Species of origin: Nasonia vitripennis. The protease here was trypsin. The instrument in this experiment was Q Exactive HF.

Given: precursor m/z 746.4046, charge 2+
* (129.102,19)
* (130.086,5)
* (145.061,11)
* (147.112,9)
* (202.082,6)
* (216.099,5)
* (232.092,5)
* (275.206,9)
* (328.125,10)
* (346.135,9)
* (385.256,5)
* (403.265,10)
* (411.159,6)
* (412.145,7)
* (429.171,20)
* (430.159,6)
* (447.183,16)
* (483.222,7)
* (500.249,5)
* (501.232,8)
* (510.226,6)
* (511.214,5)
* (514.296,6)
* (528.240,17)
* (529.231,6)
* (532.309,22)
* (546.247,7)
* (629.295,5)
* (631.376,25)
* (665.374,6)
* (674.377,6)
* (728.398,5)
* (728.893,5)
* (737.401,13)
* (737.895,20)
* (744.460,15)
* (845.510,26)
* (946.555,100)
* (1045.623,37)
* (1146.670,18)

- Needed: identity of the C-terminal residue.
  Lysine (K).

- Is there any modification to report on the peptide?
  No reportable modification.

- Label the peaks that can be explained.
  y1-H2O = 129.102 | y1-NH3 = 130.086 | b2 = 145.061 | y1 = 147.112 | internal-SN = 202.082 | internal-NT = 216.099 | b3 = 232.092 | y2 = 275.206 | b4-H2O = 328.125 | b4 = 346.135 | y3-H2O = 385.256 | y3 = 403.265 | b5-H2O = 429.171 | b5-NH3 = 430.159 | b5 = 447.183 | y4-H2O = 514.296 | b6-H2O = 528.240 | y4 = 532.309 | b6 = 546.247 | y5 = 631.376 | y12-H2O++ = 665.374 | y12++ = 674.377 | parent-H2O++ = 737.401 | parent-NH3++ = 737.895 | y6 = 744.460 | y7 = 845.510 | y8 = 946.555 | y9 = 1045.623 | y10 = 1146.670

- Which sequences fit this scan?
  SGSNTVTTLVEQKK (prob. 99%)

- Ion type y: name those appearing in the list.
  y1, y2, y3, y4, y5, y6, y7, y8, y9, y10 and y12.

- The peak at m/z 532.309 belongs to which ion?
  The ion observed at m/z 532.309 is y4. It represents the last 4 residues (EQKK), charge 1+.

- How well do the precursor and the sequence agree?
  Expected m/z 746.4043; deviation +0.4 ppm.

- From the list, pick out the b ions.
  b2, b3, b4, b5 and b6.